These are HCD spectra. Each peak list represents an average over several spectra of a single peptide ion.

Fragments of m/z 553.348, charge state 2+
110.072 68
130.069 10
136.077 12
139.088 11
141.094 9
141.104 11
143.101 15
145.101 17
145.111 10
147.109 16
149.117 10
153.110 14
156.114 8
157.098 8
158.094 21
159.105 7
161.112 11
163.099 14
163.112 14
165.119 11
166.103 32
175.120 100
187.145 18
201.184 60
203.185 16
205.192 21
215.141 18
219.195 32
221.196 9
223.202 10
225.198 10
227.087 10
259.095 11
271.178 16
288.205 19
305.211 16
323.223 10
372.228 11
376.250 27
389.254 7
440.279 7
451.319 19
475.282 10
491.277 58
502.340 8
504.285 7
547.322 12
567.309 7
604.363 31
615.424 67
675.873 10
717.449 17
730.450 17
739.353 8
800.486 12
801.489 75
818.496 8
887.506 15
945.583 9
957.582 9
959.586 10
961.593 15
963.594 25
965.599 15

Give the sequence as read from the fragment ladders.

Precursor neutral mass is 1104.681 Da (m/z 553.348, charge state 2+).

Here is the y series, read from the C-terminus and starting from water plus a proton (19.018):
y1 175.120: +156.102 = R
y2 288.205: +113.085 = L/I
y3 389.254: +101.049 = T
y4 502.340: +113.086 = L/I
y5 615.424: +113.084 = L/I
y6 730.450: +115.026 = D
Remainder from the last y ion to MH+: 375.24 = A with the terminal +304.21

b ions, from the N-terminus, starting at a proton (1.007):
b1 376.250: +375.243 = A with the terminal +304.21
b2 491.277: +115.027 = D
b3 604.363: +113.086 = L/I
b4 717.449: +113.086 = L/I
b5 818.496: +101.047 = T
Last b -> MH+ - H2O (whole peptide): 269.18 = maybe L/I + R; order not shown

The match is the peptide [+304.2054]-ADLLTLR. Its calculated mass is 1104.681 Da. Telling L from I takes more than these masses.

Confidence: high, 99%
Annotated peaks: 158.09 = y1-NH3, 175.12 = y1, 271.18 = y2-NH3, 288.21 = y2, 305.21 = whole tag, 372.23 = y3-NH3, 376.25 = b1, 389.25 = y3, 491.28 = b2, 502.34 = y4, 604.36 = b3, 615.42 = y5, 717.45 = b4, 730.45 = y6, 800.49 = b5-H2O, 818.50 = b5